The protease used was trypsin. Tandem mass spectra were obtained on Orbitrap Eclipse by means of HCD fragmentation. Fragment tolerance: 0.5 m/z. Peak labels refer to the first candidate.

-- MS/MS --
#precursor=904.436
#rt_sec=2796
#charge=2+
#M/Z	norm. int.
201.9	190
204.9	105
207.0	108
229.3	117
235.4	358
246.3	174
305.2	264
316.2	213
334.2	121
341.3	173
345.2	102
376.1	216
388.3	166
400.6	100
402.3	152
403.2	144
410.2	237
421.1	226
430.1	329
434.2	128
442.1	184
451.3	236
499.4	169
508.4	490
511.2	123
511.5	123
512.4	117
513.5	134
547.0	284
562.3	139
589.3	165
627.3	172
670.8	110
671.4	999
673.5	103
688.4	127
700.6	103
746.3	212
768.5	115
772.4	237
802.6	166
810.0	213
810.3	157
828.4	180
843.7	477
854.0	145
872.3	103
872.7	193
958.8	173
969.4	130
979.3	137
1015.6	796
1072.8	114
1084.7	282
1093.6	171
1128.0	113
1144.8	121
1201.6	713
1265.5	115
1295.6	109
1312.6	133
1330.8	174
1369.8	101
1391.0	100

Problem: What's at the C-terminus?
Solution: K (lysine).

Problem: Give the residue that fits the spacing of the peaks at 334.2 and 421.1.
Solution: Peak-to-peak difference 86.9; matches serine (S), residue mass 87.0.

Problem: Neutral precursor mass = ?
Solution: A neutral mass of 1806.857 Da follows from (m/z − 1.00728) × 2.

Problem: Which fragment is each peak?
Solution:
207.0  a2
235.4  b2
316.2  b3-H2O
334.2  b3
421.1  b4
451.3  y1
508.4  y2
589.3  b6-H2O
671.4  y3
772.4  y4
843.7  y5
1015.6  y7
1144.8  y8
1201.6  y9
1312.6  y10-H2O
1330.8  y10

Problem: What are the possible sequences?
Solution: FSVSGEGEGDATYGK(+304.21)
P(correct): 99%
Close rivals: nothing close